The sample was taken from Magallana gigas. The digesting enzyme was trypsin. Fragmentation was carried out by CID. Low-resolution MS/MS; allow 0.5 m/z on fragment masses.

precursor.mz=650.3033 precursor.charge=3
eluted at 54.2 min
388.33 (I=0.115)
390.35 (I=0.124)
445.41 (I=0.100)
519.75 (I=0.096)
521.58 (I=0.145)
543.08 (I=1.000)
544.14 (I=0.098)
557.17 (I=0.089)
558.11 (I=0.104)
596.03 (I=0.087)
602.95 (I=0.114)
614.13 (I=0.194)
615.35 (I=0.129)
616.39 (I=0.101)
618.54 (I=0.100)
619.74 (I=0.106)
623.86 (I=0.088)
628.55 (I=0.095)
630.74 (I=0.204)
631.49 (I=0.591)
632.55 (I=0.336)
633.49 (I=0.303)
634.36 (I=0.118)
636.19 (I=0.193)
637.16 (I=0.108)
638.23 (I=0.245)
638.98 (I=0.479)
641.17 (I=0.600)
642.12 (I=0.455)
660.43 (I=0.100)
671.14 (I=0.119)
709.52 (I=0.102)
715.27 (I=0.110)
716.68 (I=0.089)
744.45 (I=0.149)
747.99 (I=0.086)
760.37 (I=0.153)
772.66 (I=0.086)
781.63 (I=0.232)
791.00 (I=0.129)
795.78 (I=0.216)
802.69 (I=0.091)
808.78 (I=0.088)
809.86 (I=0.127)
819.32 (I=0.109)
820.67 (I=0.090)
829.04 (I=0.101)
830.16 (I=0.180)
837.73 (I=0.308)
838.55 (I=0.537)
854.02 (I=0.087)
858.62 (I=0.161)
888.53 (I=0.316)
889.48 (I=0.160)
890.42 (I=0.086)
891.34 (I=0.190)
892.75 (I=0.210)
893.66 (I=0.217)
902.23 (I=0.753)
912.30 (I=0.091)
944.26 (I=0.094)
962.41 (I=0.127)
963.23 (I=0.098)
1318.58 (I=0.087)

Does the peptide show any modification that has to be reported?
No reportable modification.

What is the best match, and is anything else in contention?
QTDTANEMADQIDQLQK, high, 99%

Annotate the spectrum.
388.33 y3+, 631.49 y5+, 744.45 y6+, 760.37 b7+, 781.63 b14++, 829.04 b15-H2O++, 837.73 b15++, 891.34 b8+, 902.23 b16++, 962.41 b9+, 963.23 b9+ M+1, 1318.58 b12+ or y11+

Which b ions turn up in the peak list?
b7, b8, b9, b14, b15 and b16.